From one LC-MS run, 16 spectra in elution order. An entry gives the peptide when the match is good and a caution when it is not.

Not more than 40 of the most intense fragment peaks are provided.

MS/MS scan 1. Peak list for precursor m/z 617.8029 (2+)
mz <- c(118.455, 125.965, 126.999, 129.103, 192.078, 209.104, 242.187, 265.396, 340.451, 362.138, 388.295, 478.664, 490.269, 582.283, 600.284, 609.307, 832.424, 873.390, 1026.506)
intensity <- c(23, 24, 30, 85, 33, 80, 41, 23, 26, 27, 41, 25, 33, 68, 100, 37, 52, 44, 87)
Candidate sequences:
* AHGHNLDGAQSK, probability 90%
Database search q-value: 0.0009
Precursor neutral mass: 1233.591 Da
Cleavage: one end was not made by the enzyme
Matched peaks: y(5) (490.269), y(8) (832.424), y(10) (1026.506), y(11)(2+) (582.283), b(2) (209.104), b(9) (873.390), y(1)-H2O (129.103)

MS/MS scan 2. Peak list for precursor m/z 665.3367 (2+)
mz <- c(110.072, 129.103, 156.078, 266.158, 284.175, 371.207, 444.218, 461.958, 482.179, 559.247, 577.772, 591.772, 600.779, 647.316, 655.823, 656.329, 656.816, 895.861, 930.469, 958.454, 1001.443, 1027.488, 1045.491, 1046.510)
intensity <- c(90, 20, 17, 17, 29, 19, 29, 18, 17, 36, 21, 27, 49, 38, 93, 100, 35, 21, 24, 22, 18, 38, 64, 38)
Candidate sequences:
* RATDDLSQASHK at M+1, probability 90%
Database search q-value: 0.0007
Precursor neutral mass: 1328.659 Da (M+1 peak)
Matched peaks: y(2) (284.175), y(3) (371.207), b(4) (444.218), b(5) (559.247), b(9) (958.454), b(10) (1045.491), b(11)(2+) (591.772), y(1)-H2O (129.103), y(11)-H2O(2+) (577.772), b(10)-H2O (1027.488), a(9) (930.469), parent-H2O(2+) (655.823), parent-NH3(2+) (656.329), imm. H (110.072)

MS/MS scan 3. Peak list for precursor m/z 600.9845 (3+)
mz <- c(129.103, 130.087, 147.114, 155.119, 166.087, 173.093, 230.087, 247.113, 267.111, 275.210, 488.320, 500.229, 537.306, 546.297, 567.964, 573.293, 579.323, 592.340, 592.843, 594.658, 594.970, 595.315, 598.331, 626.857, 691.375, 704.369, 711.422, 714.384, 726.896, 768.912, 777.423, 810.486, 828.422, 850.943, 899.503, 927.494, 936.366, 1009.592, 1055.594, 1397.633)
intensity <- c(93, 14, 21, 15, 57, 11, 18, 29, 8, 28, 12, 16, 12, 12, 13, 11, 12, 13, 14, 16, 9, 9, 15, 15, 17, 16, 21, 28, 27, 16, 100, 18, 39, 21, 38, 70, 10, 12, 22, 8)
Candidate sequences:
* VM[Oxidation]TAEDKAQVIGEHKK at M+1, probability 99%
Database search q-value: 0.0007
Precursor neutral mass: 1799.932 Da (M+1 peak)
Matched peaks: y(1) (147.114), y(2) (275.210), y(5) (598.331), y(6) (711.422), y(7) (810.486), y(9) (1009.592), y(11)(2+) (626.857), y(12)(2+) (691.375), y(13)(2+) (726.896), y(14)(2+) (777.423), y(15)(2+) (850.943), b(2) (247.113), y(1)-H2O (129.103), y(1)-NH3 (130.087), y(14)-NH3(2+) (768.912), parent-CH4SO(3+) (579.323), parent-H2O(3+) (594.658), parent-NH3(3+) (594.970)

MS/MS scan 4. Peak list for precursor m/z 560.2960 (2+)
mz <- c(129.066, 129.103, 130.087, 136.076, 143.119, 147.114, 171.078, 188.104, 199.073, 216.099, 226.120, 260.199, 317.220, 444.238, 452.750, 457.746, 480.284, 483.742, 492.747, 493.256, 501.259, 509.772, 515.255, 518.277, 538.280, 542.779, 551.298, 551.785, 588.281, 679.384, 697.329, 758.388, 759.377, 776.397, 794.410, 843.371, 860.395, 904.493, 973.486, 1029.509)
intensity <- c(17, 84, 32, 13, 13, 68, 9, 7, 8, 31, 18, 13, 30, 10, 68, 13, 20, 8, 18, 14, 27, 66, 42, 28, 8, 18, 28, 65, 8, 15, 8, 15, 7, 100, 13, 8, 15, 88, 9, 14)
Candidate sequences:
* TNKD[Dehydrated]GAAYGLK, probability 90%
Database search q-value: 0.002
Precursor neutral mass: 1118.577 Da
Matched peaks: y(1) (147.114), y(2) (260.199), y(3) (317.220), y(4) (480.284), y(7) (679.384), y(8) (776.397), y(9) (904.493), y(9)(2+) (452.750), y(10)(2+) (509.772), b(2) (216.099), b(9) (860.395), b(10) (973.486), y(1)-H2O (129.103), y(1)-NH3 (130.087), y(8)-H2O (758.388), y(8)-NH3 (759.377), y(9)-NH3(2+) (444.238), y(10)-NH3(2+) (501.259), b(2)-NH3 (199.073), b(9)-NH3 (843.371), a(2) (188.104), parent-NH3(2+) (551.785), internal GA (129.066), internal KD[Dehydrated] (226.120), imm. Y (136.076)

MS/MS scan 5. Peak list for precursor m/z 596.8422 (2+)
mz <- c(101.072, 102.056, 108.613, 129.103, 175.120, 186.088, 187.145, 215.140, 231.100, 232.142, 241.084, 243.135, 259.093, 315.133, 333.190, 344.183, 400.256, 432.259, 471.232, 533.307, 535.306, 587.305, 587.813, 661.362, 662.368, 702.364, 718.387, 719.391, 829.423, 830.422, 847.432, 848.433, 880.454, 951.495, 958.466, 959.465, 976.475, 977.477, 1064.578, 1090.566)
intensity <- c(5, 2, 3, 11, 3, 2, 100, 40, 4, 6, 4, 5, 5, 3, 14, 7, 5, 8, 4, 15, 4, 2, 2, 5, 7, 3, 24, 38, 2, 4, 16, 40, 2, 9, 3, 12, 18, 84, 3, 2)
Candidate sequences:
* KIALDDHPGVK, probability 70%
Precursor neutral mass: 1191.670 Da
Matched peaks: y(4) (400.256), y(8) (880.454), y(9) (951.495), y(10) (1064.578), y(1)-H2O (129.103)

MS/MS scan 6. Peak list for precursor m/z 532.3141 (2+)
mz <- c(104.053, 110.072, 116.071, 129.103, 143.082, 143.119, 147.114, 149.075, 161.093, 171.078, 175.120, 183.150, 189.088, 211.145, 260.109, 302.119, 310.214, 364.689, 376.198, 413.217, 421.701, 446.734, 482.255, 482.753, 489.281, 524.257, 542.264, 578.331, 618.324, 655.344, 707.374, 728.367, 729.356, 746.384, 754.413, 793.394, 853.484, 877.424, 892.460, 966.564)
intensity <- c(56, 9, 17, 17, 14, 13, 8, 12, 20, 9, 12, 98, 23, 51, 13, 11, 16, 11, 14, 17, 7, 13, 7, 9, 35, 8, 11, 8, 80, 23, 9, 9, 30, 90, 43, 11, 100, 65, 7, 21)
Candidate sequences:
* PIVVLEHEK, probability 99%
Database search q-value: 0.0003
Precursor neutral mass: 1062.614 Da
Matched peaks: y(1) (147.114), y(3) (413.217), y(4) (542.264), y(5) (655.344), y(6) (754.413), y(7) (853.484), y(8) (966.564), b(2) (211.145), b(3) (310.214), y(1)-H2O (129.103), a(2) (183.150), imm. H (110.072)

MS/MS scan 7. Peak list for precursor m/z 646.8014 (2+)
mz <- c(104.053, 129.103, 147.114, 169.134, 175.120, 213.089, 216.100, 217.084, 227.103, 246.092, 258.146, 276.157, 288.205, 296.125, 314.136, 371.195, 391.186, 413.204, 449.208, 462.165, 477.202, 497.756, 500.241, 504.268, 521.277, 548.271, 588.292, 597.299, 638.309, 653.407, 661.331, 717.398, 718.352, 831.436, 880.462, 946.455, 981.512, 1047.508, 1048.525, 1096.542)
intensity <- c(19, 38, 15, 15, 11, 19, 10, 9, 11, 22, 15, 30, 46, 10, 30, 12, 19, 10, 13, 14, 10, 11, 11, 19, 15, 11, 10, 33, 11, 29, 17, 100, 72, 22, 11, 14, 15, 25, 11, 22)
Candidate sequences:
* MNTDLGGSGGN[Deamidated]LR, probability 99%
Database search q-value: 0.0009
Precursor neutral mass: 1291.588 Da
Matched peaks: y(1) (175.120), y(2) (288.205), y(7) (661.331), y(8) (718.352), y(9) (831.436), y(10) (946.455), y(11) (1047.508), b(2) (246.092), b(4) (462.165), imm. M (104.053)

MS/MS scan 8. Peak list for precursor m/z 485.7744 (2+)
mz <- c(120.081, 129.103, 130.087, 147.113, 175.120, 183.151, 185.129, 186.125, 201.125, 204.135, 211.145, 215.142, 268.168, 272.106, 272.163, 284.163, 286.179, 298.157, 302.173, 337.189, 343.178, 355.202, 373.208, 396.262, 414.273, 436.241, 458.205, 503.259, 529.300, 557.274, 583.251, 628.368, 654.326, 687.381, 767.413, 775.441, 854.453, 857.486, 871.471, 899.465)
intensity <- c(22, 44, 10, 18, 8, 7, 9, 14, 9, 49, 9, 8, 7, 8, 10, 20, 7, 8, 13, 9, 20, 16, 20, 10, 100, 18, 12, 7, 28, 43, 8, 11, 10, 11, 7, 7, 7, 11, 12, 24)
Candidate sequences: unassigned
Precursor neutral mass: 969.534 Da

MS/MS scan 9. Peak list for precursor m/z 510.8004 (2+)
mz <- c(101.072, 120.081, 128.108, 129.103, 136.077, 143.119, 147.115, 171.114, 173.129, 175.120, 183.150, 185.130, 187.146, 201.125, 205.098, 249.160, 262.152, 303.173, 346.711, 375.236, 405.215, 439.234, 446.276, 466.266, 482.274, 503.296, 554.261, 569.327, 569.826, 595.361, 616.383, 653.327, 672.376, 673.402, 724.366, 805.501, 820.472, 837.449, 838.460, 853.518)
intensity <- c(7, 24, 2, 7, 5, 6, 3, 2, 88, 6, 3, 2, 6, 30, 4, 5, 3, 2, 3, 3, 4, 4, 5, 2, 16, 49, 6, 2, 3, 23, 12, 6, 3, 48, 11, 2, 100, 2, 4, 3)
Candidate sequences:
* TVFGIGALSR, probability 99%
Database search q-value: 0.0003
Precursor neutral mass: 1019.586 Da
Cleavage: one end was not made by the enzyme
Matched peaks: y(1) (175.120), y(2) (262.152), y(3) (375.236), y(4) (446.276), y(5) (503.296), y(6) (616.383), y(7) (673.402), y(8) (820.472), b(2) (201.125), b(4) (405.215), a(2) (173.129), internal GI-CO (143.119), internal GI (171.114), internal AL (185.130), internal FG (205.098), imm. F (120.081)

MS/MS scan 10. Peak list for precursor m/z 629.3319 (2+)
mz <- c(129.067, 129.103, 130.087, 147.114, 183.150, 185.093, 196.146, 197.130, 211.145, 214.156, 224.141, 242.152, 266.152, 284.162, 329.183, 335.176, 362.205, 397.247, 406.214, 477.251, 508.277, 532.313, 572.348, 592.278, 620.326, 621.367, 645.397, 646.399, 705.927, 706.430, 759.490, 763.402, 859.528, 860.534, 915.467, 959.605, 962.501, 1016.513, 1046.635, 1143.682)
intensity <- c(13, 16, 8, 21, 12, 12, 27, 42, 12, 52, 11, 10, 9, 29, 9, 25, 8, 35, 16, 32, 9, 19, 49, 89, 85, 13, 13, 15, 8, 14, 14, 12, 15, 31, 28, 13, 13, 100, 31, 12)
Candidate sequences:
* QITD[Dehydrated]LLDAAGMK, probability 80%
Precursor neutral mass: 1256.649 Da
Matched peaks: y(1) (147.114), y(3) (335.176), y(4) (406.214), y(5) (477.251), y(6) (592.278), y(9) (915.467), y(10) (1016.513), b(2) (242.152), y(1)-H2O (129.103), y(1)-NH3 (130.087), b(2)-H2O (224.141), b(7)-H2O (763.402), b(10)-H2O (962.501), a(2) (214.156), parent-H2O(2+) (620.326), internal AG (129.067)

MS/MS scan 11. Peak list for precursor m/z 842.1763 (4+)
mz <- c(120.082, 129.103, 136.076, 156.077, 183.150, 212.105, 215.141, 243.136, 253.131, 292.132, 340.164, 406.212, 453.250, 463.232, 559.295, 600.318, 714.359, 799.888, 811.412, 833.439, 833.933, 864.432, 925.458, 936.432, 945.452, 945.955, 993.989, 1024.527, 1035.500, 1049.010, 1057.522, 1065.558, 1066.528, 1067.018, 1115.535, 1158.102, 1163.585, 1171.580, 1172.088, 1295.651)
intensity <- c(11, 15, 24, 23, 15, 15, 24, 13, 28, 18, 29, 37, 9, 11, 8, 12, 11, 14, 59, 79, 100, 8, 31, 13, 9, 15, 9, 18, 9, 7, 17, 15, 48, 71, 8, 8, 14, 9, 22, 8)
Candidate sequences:
* EIYQPWHTFKDNVGISTDPIVNPNFISPH, probability 90%
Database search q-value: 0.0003
Precursor neutral mass: 3364.676 Da
Cleavage: one end was not made by the enzyme
Matched peaks: y(1) (156.077), y(2) (253.131), y(3) (340.164), y(4) (453.250), y(5) (600.318), y(6) (714.359), y(7) (811.412), y(7)(2+) (406.212), y(8) (925.458), y(8)(2+) (463.232), y(9) (1024.527), b(2) (243.136), b(20)(2+) (1171.580), b(7)-H2O (936.432), a(2) (215.141), internal NP (212.105), internal YQ (292.132), internal PNFIS (559.295), imm. F (120.082), imm. Y (136.076), b(20)(2+) iso1 (1172.088)

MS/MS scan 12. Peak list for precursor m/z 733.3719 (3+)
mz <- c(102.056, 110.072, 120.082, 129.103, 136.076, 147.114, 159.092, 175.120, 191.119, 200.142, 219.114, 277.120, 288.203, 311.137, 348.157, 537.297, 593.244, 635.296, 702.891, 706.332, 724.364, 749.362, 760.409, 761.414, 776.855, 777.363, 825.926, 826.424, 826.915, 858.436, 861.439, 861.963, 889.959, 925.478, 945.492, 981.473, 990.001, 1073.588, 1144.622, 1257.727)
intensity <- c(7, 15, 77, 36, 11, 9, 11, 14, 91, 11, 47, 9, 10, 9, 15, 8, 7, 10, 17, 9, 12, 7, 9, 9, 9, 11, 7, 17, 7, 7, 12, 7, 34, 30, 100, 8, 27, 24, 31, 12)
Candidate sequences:
* AFEAGAMDFLAKPVNSMELR at M+1, probability 99%
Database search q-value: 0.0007
Precursor neutral mass: 2197.094 Da (M+1 peak)
Matched peaks: y(1) (175.120), y(2) (288.203), y(6) (749.362), y(8) (945.492), y(9) (1073.588), y(9)(2+) (537.297), y(10) (1144.622), y(11) (1257.727), y(12)(2+) (702.891), y(13)(2+) (760.409), y(14)(2+) (825.926), y(15)(2+) (861.439), y(16)(2+) (889.959), y(17)(2+) (925.478), y(18)(2+) (990.001), b(2) (219.114), b(3) (348.157), y(18)-NH3(2+) (981.473), a(2) (191.119), internal AK (200.142), internal FE (277.120), imm. E (102.056), imm. F (120.082), y(14)(2+) iso1 (826.424)

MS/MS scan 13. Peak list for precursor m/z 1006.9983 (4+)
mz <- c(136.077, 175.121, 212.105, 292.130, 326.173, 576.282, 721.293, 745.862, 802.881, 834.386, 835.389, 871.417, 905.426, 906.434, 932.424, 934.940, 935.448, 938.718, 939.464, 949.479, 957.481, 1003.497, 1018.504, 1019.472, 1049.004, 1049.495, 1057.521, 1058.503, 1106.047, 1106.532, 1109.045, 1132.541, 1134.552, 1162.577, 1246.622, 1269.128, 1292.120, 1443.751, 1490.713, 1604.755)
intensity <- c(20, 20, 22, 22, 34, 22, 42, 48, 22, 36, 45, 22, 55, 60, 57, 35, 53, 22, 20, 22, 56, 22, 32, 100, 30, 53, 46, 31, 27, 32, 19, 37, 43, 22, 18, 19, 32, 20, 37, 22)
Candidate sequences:
* FAIHQVAYDHEPNFAAGPMLGVTDPVEVLAINDMADR at M+1, probability 85%
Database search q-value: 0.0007
Precursor neutral mass: 4023.964 Da (M+1 peak)
Matched peaks: y(1) (175.121), y(6) (721.293), y(7) (834.386), y(8) (905.426), y(9) (1018.504), y(11) (1246.622), b(14)(2+) (835.389), b(16)(2+) (906.434), b(17)(2+) (934.940), b(19)(2+) (1049.004), internal PVE (326.173), imm. Y (136.077), b(17)(2+) iso1 (935.448)

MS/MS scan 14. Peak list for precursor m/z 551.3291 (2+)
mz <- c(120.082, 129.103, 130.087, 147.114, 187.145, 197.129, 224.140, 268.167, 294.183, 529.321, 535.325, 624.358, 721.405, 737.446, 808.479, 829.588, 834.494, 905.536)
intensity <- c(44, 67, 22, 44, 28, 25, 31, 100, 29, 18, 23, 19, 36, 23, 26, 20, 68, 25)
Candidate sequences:
* T[Dehydrated]LALWGLAFK, probability 90%
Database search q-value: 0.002
Precursor neutral mass: 1100.644 Da
Matched peaks: y(1) (147.114), y(2) (294.183), y(5) (535.325), y(6) (721.405), y(7) (834.494), y(8) (905.536), b(2) (197.129), b(3) (268.167), b(6) (624.358), b(7) (737.446), b(8) (808.479), y(1)-H2O (129.103), y(1)-NH3 (130.087), imm. F (120.082)

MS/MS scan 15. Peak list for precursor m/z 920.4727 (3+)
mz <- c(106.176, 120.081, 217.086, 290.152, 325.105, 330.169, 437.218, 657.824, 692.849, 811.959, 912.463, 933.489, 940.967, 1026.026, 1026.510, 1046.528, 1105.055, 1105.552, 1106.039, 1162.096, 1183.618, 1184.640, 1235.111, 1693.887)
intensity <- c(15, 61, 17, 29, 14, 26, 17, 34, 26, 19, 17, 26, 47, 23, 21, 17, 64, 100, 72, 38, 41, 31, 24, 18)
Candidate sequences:
* AAFFIGTGIGGLFSGDRIPYWENGGR at M+1, probability 60%
Precursor neutral mass: 2758.396 Da (M+1 peak)
Matched peaks: y(16)(2+) (912.463), y(17)(2+) (940.967), y(19)(2+) (1026.026), y(21)(2+) (1105.055), y(23)(2+) (1235.111), b(3) (290.152), b(4) (437.218), b(21)-NH3(2+) (1105.552), imm. F (120.081)

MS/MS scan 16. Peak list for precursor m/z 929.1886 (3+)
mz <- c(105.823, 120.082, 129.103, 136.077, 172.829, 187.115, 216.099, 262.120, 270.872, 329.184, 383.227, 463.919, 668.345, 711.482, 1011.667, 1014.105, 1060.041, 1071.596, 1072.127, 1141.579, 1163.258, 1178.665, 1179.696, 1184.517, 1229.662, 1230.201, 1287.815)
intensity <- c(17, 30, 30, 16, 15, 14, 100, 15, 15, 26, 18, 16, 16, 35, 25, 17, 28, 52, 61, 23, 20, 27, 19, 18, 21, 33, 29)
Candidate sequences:
* TNLTDVDN[Deamidated]GVNILQYLTAKPAAVILK, probability 65%
* TNLTDVDNGVN[Deamidated]ILQYLTAKPAAVILK, probability 15%
Precursor neutral mass: 2784.544 Da
Matched peaks for the first candidate: y(7) (711.482), y(10) (1011.667), y(12) (1287.815), y(19)(2+) (1014.105), y(22)(2+) (1178.665), b(2) (216.099), b(3) (329.184), y(1)-H2O (129.103), imm. Y (136.077)

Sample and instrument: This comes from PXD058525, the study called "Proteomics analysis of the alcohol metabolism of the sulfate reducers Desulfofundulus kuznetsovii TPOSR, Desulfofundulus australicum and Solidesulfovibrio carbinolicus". Recorded for this sample: material: cells; genotype: wild type; treatment: electron donor: methanol; dose: 20 mM; medium: sulfate basal medium with cobalt and vitamin B12; time: mid-exponential phase. Proteolysis was carried out with trypsin. Mass spectrometer: Orbitrap Exploris 480. Fragmentation method: HCD.